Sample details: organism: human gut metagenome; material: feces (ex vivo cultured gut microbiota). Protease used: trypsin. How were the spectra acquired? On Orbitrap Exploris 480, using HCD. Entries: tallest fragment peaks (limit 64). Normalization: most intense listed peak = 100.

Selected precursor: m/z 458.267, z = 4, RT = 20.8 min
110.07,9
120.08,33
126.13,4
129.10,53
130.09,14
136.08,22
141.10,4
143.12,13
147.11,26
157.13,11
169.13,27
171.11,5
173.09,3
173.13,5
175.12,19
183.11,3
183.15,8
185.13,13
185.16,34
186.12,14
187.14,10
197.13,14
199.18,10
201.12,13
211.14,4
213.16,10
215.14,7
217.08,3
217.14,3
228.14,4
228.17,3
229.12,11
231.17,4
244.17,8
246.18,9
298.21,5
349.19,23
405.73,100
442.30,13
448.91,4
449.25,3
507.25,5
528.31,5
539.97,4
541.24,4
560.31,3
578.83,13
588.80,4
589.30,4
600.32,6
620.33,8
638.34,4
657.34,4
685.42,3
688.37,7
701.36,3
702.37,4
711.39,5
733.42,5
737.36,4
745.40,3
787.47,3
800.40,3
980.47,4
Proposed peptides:
1. IVPVKDAGDHIKDPVVK (confidence 0.90)
Mods: none
Calculated mass: 1829.0411 Da
Intensity explained: 28%
Bonds covered: 7 of 16
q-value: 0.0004
Precursor neutral mass: 1829.039 Da
Residues the ladder does not order: I1-V2, P3-V4, K5-I11, K12-D13
Marked peaks: 147.11 y1+ | 246.18 y2+ | 173.13 y3++ | 442.30 y4+ | 685.42 y6+ | 711.39 y13++ | 539.97 y15+++ | 213.16 b2+ | 129.10 y1-H2O+ | 130.09 y1-NH3+ | 228.17 y2-H2O+ | 638.34 y12-H2O++ | 185.16 a2+ | 110.07 H immonium